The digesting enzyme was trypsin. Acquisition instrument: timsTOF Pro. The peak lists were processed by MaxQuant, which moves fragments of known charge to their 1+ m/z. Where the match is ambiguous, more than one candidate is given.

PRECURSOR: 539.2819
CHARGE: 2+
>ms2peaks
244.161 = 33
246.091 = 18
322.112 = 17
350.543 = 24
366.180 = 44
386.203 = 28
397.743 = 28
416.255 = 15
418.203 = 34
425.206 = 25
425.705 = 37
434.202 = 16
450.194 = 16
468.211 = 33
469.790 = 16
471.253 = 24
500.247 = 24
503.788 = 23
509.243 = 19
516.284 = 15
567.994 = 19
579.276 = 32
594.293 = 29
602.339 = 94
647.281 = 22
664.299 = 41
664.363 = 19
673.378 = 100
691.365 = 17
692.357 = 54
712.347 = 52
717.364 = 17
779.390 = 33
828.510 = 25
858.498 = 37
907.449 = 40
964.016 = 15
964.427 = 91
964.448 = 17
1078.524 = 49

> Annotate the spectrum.
244.161 → y2
579.276 → y5
692.357 → y6
779.390 → y7
907.449 → y8
386.203 → b4

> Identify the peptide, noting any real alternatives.
GIQSLYGDPK
Certainty: secure

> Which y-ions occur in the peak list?
y2, y5, y6, y7 and y8.